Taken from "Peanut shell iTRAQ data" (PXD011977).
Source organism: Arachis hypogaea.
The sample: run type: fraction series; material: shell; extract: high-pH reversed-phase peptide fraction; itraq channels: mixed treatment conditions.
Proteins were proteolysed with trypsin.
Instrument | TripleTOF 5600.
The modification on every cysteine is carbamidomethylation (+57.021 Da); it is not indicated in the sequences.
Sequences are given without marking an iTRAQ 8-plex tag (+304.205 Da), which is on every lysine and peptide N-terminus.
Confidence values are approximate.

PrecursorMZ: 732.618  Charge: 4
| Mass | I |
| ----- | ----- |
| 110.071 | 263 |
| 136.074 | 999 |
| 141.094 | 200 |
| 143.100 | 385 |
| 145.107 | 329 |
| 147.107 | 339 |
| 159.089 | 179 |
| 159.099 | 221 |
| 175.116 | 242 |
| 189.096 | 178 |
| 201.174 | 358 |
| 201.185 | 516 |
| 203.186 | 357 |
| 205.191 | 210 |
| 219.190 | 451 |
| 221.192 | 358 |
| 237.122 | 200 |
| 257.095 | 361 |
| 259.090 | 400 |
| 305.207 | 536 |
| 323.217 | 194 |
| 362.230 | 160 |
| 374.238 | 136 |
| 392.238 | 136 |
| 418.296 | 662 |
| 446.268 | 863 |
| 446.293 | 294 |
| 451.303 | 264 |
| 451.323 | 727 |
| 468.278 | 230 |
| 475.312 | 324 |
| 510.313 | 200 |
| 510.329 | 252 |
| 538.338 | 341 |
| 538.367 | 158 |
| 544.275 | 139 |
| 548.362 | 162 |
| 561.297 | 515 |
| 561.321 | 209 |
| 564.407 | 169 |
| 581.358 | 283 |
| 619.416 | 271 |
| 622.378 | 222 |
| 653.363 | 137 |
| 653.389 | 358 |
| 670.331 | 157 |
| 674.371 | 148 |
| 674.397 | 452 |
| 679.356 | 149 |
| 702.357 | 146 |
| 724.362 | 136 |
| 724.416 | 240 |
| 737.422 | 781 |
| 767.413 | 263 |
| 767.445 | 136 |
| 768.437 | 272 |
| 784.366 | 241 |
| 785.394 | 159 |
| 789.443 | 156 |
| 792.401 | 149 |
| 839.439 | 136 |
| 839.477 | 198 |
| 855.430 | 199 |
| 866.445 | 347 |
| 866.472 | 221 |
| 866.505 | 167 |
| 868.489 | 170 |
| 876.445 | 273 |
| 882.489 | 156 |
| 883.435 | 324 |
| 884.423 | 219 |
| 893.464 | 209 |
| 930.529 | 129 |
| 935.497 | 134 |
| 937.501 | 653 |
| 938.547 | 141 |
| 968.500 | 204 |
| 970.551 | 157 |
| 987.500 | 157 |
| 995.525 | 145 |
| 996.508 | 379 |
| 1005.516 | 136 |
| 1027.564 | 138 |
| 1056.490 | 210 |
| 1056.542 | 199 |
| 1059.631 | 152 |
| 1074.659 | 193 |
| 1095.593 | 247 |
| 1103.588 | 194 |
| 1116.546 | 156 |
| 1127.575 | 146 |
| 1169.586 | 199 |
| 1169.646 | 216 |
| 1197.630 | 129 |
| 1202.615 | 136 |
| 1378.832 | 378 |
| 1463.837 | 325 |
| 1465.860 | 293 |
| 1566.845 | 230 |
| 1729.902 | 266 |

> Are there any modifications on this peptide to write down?
Yes. Reportable: deamidation on N16.

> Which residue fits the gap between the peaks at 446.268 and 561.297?
gap=115.029; residue=asparagine (N) with deamidation; residue mass=115.027

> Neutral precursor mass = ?
2926.443 Da = 4 × (m/z − 1.00728).

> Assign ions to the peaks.
y_1 +R 175.12 | y_4 +SAL 446.27 | y_5 +N(+0.98) 561.30 | y_6 +L 674.37 | y_8 +SD 876.45 | y_11 +KEE 1566.85 | y_12 +Y 1729.90 | b_1 +L 418.30 | b_2 +G 475.31 | b_3 +F 622.38 | b_4 +D 737.42 | b_5 +E 866.45 | b_6 +A 937.50 | b_14²⁺ 1127.58 | y_5-NH3 544.28 | y_14-NH3²⁺ 987.50 | imm(Y) 136.07

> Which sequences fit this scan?
LGFDEAFNYKEESDLN(+0.98)SALR
Probability: 98%

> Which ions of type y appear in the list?
y1, y4, y5, y6, y8, y11 and y12.

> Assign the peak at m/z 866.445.
That's b_5 at m/z 866.445, in other words the first 5 residues (LGFDE), charge 1+.

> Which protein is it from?
Enoyl reductase (ER) domain-containing protein (Ahy_A04g017086, A0A445D9V6), residues 204 to 223.